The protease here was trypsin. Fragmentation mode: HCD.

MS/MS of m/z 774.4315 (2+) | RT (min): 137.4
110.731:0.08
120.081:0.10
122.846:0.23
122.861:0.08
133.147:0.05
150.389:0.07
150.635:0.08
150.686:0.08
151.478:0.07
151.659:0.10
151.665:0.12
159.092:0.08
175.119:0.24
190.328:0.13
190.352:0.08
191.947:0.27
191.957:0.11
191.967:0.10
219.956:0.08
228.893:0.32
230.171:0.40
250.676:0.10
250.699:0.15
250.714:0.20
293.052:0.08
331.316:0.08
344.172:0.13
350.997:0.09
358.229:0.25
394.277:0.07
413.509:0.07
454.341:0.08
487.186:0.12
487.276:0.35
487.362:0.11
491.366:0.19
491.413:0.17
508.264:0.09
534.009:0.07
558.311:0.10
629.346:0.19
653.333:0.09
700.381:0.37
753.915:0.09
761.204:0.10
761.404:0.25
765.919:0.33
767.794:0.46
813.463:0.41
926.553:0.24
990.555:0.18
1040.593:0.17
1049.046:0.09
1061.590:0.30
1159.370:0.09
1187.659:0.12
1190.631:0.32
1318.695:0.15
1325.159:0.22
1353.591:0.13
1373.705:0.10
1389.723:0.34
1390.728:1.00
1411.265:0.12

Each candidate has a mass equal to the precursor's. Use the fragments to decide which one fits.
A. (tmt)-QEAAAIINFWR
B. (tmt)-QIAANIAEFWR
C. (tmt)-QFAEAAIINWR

Candidate A: (tmt)-QEAAAIINFWR. Ion matches (b and y): 14 for A, 6 for B and 4 for C.

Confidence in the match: 99%
Peak labels: {"y1": 175.12, "y3": 508.26, "y8": 990.56, "y9": 1061.59, "y10": 1190.63, "b1": 358.23, "b2": 487.28, "b3": 558.31, "b4": 629.35, "b5": 700.38, "b6": 813.46, "b7": 926.55, "b8": 1040.59, "b9": 1187.66, "y2-NH3": 344.17, "precursor-NH3++": 765.92, "Imm-F": 120.08, "Imm-W": 159.09, "whole tag": 230.17}